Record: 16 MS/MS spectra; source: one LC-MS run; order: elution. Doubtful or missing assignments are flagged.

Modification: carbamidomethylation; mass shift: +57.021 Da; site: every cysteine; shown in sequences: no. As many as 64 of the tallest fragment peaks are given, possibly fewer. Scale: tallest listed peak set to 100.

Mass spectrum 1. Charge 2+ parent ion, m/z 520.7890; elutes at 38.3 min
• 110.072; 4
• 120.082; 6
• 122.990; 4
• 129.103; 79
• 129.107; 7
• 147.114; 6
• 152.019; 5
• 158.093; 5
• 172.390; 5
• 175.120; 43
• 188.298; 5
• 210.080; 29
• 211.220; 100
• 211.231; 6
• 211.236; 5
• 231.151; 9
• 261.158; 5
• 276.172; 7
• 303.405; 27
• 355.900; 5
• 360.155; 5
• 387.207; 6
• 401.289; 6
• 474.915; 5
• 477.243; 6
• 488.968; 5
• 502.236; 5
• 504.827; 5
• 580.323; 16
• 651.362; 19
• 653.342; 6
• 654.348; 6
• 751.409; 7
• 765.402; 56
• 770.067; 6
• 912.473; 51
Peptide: KFNAYNKR
Conf.: very likely
Chemical formula: C47H73N15O12
Explained intensity: 36%
Residues whose order the peaks leave open: Y5-K7
Assignments: immonium F 120.082 | y1-NH3 158.093 | y1 175.120 | b2 276.172 | y4 580.323 | y5 651.362 | y6 765.402 | y7 912.473

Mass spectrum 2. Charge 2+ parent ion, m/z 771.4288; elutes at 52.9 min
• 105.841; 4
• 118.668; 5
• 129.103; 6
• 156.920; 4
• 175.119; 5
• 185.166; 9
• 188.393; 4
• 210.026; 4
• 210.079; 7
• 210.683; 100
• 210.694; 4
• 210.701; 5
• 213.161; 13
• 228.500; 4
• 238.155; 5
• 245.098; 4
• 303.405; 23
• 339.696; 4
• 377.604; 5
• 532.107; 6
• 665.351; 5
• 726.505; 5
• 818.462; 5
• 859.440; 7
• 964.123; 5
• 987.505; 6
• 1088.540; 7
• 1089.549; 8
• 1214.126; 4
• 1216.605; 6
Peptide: VLLQTQQGQGGERK
Conf.: very likely
Chemical formula: C64H112N22O22
Explained intensity: 24%
Residues whose order the peaks leave open: V1-L2, Q7-K14
Assignments: y1-H2O 129.103 | a2 185.166 | b2 213.161 | y12^2 665.351 | y8 859.440 | y9 987.505 | y10 1088.540 | y10 13C 1089.549 | y11 1216.605

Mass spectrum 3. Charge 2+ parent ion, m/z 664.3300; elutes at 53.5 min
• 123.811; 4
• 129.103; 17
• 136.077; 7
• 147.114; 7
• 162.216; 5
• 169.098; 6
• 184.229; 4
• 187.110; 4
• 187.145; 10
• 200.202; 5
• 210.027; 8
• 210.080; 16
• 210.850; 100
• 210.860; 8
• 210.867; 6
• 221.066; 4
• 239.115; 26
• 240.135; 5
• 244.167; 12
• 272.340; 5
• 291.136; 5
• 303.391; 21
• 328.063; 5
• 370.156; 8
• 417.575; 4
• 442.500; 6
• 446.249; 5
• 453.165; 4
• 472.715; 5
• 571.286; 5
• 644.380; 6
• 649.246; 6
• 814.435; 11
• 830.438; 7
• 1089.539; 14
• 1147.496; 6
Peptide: THMQADALGANAK
Conf.: very likely
Chemical formula: C54H90N18O19S
Explained intensity: 23%
Residues whose order the peaks leave open: T1-H2, A5-D6, A7-A12
Assignments: y1-H2O 129.103 | y1 147.114 | b2 239.115 | b3 370.156 | y7 644.380 | y9 830.438 | y11 1089.539

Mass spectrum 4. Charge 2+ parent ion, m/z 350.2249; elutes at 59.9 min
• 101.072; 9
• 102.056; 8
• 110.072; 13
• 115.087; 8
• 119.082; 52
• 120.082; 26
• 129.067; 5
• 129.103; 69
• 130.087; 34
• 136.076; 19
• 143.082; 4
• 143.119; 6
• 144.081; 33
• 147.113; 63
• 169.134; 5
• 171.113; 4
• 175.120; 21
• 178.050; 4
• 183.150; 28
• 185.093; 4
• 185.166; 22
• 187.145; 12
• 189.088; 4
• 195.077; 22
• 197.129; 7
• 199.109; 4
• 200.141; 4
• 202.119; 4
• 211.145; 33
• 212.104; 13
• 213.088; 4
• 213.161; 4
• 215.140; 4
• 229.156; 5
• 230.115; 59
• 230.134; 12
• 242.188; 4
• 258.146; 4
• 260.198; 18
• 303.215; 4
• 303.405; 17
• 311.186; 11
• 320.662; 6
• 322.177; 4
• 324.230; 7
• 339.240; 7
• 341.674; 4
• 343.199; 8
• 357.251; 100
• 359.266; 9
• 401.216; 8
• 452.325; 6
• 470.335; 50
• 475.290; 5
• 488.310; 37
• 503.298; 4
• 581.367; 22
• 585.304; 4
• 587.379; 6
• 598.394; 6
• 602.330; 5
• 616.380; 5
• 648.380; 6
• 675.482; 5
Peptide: unknown

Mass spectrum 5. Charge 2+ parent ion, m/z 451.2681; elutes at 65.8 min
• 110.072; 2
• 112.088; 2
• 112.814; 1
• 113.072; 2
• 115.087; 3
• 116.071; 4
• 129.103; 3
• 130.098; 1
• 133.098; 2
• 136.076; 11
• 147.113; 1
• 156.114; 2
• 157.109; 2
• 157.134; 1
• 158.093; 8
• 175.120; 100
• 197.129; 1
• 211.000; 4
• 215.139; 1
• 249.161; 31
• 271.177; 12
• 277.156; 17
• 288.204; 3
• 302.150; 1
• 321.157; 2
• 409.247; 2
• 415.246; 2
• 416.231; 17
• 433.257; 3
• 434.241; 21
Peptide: none found

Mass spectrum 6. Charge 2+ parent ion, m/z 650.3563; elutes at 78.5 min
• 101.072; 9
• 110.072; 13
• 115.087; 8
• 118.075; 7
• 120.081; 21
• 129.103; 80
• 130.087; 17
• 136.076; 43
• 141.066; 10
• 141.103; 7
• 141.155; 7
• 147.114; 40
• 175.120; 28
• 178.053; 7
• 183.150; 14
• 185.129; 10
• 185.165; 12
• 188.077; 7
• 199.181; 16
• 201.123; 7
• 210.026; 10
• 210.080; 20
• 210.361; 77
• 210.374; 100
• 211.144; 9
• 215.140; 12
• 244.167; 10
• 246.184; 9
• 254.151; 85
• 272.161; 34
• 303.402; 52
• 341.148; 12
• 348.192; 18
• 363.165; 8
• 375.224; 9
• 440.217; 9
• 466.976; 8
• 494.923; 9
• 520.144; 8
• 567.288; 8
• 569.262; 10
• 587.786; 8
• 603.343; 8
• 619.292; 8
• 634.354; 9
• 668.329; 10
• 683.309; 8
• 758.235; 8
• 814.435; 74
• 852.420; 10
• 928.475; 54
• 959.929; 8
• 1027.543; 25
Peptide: unknown

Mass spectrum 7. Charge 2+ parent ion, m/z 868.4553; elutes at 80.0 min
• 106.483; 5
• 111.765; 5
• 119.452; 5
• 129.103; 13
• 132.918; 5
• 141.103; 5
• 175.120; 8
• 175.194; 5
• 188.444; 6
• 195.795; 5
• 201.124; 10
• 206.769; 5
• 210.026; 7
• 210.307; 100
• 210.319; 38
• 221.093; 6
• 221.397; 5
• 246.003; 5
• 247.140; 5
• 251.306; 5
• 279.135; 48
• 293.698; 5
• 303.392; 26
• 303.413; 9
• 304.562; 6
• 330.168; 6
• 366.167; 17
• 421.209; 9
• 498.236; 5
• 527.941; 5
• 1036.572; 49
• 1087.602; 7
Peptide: not identified

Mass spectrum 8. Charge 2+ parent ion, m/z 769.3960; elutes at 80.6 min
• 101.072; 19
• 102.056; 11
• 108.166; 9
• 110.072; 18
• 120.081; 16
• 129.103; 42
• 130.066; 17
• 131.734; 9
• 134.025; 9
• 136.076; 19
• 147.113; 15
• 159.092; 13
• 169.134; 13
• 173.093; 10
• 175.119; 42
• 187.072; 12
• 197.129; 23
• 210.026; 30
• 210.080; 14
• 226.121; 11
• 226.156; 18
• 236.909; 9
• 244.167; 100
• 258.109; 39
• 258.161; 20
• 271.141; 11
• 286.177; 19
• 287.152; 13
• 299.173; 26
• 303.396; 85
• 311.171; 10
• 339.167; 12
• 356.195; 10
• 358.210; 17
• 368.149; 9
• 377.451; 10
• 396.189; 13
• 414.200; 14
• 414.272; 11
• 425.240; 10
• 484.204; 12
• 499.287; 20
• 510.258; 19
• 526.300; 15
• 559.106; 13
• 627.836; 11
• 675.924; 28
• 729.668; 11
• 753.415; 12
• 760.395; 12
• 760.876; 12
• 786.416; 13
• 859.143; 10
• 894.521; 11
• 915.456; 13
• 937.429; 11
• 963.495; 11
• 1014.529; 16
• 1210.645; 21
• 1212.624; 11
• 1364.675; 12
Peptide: no peptide assigned

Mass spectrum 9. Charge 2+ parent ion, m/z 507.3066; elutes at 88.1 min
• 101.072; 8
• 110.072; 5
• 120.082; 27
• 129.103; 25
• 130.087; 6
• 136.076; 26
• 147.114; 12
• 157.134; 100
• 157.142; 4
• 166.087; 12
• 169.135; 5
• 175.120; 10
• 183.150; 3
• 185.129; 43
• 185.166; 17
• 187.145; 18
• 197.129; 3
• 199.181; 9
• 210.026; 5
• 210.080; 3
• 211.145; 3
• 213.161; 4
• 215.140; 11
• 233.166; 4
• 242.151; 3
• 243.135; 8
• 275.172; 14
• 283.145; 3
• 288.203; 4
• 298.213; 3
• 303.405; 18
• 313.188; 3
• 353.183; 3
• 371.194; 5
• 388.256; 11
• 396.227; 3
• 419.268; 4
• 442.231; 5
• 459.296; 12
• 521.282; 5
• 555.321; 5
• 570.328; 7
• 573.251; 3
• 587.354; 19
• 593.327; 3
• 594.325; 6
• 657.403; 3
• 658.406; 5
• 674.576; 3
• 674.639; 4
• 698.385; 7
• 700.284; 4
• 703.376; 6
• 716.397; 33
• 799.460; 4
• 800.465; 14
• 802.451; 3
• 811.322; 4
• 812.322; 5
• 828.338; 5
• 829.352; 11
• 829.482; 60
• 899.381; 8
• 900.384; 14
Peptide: unknown

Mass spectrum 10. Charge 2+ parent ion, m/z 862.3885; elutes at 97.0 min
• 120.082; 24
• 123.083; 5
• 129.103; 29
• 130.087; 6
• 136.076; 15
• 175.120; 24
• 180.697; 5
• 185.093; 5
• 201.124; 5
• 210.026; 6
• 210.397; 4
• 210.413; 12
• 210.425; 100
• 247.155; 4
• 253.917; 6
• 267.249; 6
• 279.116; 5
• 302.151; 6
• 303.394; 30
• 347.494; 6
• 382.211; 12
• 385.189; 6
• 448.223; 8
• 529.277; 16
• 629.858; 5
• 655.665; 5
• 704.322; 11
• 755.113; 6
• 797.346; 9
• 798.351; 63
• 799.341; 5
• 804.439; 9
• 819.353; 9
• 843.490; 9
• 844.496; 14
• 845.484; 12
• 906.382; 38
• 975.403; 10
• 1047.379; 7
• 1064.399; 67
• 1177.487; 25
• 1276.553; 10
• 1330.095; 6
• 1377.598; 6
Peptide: unknown

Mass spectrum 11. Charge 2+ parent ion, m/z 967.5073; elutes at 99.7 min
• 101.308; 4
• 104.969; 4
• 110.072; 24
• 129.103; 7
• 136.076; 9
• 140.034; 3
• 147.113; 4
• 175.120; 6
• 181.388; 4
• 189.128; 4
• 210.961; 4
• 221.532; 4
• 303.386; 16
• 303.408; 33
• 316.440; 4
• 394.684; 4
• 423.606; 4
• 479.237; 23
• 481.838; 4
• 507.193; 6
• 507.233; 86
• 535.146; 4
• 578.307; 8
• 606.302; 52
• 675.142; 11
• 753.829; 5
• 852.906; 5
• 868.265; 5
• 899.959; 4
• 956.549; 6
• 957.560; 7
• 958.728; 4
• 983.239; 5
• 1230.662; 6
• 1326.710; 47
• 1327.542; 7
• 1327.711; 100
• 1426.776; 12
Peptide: unidentified

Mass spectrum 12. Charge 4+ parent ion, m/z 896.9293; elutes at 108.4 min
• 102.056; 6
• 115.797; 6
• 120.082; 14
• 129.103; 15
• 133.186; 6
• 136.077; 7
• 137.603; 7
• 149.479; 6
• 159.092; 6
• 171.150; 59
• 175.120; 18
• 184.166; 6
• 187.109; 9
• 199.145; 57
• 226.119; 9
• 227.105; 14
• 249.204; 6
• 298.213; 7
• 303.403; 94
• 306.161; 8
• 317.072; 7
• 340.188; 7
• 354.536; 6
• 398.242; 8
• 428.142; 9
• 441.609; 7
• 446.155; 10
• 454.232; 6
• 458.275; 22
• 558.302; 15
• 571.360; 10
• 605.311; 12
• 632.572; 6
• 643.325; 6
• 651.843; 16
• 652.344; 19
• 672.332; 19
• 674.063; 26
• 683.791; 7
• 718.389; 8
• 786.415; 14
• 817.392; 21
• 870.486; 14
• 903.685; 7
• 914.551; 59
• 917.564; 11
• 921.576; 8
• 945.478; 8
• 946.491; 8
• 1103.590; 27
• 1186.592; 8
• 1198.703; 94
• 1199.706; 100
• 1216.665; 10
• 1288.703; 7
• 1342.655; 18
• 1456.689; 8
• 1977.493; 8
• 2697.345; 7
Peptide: unassigned

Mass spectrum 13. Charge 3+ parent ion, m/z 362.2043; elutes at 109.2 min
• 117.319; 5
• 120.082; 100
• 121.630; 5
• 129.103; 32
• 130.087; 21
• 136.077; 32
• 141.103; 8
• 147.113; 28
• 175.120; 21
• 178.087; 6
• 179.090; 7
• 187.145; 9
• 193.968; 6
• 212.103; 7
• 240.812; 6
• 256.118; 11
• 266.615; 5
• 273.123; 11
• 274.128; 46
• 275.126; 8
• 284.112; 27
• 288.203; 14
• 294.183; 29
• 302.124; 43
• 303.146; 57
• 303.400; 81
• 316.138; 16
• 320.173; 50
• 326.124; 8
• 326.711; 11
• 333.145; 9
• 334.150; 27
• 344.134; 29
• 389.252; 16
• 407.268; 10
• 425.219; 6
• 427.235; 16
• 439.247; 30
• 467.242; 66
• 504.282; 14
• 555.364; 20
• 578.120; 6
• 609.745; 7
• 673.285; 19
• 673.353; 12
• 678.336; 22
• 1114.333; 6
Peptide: YRFPNLFK
Conf.: very likely
Chemical formula: C54H77N13O11
Explained intensity: 49%
Residues whose order the peaks leave open: Y1-R2, P4-N5
Assignments: immonium F 120.082 | y1-H2O 129.103 | y1-NH3 130.087 | immonium Y 136.077 | y1 147.113 | int(PN) 212.103 | y2 294.183 | b2-NH3 303.146 | b2 320.173 | y3 407.268 | a3 439.247 | b3 467.242 | y4-NH3 504.282 | b5 678.336

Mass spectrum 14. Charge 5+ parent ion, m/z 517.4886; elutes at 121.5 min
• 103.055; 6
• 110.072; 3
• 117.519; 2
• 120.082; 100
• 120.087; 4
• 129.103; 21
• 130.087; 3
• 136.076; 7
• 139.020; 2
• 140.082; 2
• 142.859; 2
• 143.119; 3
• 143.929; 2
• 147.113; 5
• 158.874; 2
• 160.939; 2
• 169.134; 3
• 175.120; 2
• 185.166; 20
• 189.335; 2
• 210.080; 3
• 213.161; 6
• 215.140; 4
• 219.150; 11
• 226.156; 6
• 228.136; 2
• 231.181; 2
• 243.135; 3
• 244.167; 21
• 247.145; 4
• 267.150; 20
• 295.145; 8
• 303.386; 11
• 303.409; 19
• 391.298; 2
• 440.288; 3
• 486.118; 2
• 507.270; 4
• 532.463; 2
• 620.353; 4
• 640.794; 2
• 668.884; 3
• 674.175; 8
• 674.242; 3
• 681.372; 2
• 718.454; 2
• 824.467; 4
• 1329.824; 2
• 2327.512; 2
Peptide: no reliable match

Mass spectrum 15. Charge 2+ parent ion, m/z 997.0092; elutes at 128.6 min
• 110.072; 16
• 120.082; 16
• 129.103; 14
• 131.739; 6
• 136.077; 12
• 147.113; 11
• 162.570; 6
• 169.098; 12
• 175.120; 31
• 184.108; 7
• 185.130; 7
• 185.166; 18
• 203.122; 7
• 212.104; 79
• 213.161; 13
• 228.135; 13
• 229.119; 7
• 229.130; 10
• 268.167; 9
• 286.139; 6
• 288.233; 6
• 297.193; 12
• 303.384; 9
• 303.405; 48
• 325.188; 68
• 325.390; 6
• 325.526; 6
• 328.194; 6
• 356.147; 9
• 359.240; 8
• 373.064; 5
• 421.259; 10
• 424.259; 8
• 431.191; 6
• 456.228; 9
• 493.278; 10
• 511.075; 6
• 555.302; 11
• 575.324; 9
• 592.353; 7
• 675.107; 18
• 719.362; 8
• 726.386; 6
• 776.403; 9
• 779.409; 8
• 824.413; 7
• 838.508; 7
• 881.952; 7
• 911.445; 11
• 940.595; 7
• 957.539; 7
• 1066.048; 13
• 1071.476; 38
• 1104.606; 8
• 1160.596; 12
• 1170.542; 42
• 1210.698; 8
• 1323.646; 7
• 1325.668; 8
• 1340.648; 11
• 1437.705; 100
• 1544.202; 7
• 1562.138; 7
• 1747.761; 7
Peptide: no peptide assigned

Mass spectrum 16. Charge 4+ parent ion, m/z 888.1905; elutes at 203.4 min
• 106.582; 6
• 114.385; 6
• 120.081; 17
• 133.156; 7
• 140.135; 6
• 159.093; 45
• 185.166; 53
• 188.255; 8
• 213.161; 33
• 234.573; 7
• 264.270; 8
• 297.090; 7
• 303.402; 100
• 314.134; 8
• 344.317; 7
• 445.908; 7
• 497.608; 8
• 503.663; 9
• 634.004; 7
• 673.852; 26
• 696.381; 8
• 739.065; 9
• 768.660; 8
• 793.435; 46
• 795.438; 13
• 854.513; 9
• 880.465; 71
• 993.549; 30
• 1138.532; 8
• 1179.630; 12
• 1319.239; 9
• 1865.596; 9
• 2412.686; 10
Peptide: LVLDDGSASSATGDIHGNIDGVFEWISPEGVHVR
Conf.: toss-up
Assignments: immonium F 120.081 | immonium W 159.093 | a2 185.166 | b2 213.161 | int(SPE) 314.134 | y6 696.381 | y7 793.435 | y8 880.465 | y9 993.549 | y10 1179.630

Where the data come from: The sample analysed here came from Drosophila melanogaster. Digest: trypsin. Peptide fragmentation: HCD.